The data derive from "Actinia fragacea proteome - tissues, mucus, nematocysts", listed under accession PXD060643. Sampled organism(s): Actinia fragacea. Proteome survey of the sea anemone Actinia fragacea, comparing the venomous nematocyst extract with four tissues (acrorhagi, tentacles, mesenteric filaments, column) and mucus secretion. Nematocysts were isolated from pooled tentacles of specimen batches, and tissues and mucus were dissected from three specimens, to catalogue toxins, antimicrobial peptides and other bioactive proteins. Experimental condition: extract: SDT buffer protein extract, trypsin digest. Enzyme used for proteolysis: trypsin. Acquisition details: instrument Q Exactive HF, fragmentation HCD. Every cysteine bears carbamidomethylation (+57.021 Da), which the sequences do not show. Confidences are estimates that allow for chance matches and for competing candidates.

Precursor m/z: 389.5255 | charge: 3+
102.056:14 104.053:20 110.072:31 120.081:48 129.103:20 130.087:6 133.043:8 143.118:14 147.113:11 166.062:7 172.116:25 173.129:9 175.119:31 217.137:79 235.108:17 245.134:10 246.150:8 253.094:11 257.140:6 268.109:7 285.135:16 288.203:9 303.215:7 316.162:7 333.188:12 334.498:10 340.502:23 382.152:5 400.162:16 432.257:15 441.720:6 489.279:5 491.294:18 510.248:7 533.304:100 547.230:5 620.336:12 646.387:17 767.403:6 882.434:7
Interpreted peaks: immonium E = 102.056, immonium H = 110.072, immonium F = 120.081, y1 = 175.119, y4^2+ = 246.150, a2 = 257.140, b2 = 285.135, y2 = 303.215, y8^3+ = 340.502, b3-H2O = 382.152, b3 = 400.162, y7^2+ = 441.720, y4 = 491.294, y8^2+ = 510.248, b4 = 547.230, y5 = 620.336, y6 = 767.403, y7 = 882.434
First choice: FHDFETSKR
Certainty: 99%
Close rivals: none
Modifications: none | Chemical formula: C52H75N15O16 | Share of listed intensity explained: 39% | Bond coverage: 7 of 8 | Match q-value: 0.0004 | Precursor neutral mass: 1165.555 Da | Specificity: one end was not made by the enzyme | Order not shown by the fragments: T6-S7